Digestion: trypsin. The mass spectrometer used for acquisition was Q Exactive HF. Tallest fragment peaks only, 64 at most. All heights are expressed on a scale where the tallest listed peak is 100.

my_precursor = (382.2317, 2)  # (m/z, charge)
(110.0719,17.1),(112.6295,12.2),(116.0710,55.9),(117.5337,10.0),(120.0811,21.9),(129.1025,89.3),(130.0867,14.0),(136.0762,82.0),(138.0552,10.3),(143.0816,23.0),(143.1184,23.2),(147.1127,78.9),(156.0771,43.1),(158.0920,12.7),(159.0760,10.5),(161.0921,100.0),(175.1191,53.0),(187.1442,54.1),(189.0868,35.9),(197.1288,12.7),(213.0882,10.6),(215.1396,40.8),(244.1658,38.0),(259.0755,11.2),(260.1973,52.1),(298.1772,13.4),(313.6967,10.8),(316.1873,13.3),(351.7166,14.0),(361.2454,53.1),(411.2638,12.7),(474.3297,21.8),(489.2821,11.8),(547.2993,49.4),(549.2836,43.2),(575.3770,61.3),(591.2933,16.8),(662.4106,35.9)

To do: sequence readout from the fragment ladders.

Taking the precursor at m/z 382.2317 with its charge of 2+, we get a neutral mass of 762.449 Da.

Here is the y series, read from the C-terminus and starting from water plus a proton (19.018):
y1 147.1127: +128.0949 = K
y2 260.1973: +113.0846 = L/I
y3 361.2454: +101.0481 = T
y4 474.3297: +113.0843 = L/I
y5 575.3770: +101.0473 = T
y6 662.4106: +87.0336 = S
The last y ion falls 101.05 short of MH+, which corresponds to T

The matched peptide reads TSTLTIK and has a calculated mass of 762.449 Da. Note that the steps do not separate L from I.

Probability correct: 99%
Fragment matches:
y1-H2O	129.1025
y1-NH3	130.0867
y1	147.1127
a2	161.0921
b2	189.0868
y2	260.1973
internal-TLT-H2O	298.1772
internal-TLT	316.1873
y3	361.2454
y4	474.3297
y5	575.3770
y6	662.4106